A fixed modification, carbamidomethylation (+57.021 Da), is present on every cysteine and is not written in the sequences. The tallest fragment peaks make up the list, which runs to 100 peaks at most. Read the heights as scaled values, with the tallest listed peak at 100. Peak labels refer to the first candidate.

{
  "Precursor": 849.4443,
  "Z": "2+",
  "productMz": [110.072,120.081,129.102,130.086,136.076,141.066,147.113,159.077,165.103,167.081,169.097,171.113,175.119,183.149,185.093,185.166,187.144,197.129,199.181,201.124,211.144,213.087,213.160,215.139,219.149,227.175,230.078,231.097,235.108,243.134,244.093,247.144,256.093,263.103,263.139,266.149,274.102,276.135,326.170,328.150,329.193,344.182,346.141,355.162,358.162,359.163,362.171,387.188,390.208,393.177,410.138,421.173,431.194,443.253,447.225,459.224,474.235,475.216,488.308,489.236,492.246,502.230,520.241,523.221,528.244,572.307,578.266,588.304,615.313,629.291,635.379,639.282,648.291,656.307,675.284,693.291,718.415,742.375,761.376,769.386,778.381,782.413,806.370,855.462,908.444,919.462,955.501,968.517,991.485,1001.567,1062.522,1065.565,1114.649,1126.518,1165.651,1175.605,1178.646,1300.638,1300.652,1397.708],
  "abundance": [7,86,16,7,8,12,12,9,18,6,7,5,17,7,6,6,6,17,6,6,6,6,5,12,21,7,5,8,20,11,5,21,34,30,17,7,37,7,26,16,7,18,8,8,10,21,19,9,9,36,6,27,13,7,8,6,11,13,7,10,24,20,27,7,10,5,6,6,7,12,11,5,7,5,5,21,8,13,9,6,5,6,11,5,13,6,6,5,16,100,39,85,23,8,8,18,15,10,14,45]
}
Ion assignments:
147.113	y1 +K
488.308	y4 +DLL
635.379	y5 +F
782.413	y6 +M[+15.9949]
968.517	y8 +SV
1065.565	y9 +P
1178.646	y10 +I
159.077	b2 +GT
274.102	b3 +D
421.173	b4 +F
520.241	b5 +V
129.102	y1-H2O
130.086	y1-NH3
718.415	y6-CH4SO
1001.567	y9-CH4SO
1114.649	y10-CH4SO
141.066	b2-H2O
256.093	b3-H2O
502.230	b5-H2O
615.313	b6-H2O
393.177	a4
492.246	a5
362.171	internal DFV
410.138	internal M[+15.9949]FD
431.194	internal PSVM[+15.9949]
523.221	internal M[+15.9949]FDL
578.266	internal PSVM[+15.9949]F
693.291	internal PSVM[+15.9949]FD
120.081	F immonium
Candidate sequences:
  GTDFVIPSVM[+15.9949]FDLLK [confident, 99%]

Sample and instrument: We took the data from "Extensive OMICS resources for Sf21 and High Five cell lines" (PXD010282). Species in the dataset: Spodoptera frugiperda and Trichoplusia ni. Recorded for this sample: strain: Sf21; material: cells; extract: tryptic peptides, high pH reversed-phase prefractionated; method: MaxQuant Andromeda peak list, HCD FTMS. Digestion: trypsin. Peaks come from MaxQuant's processed lists, in which most multiply charged fragments are given as 1+.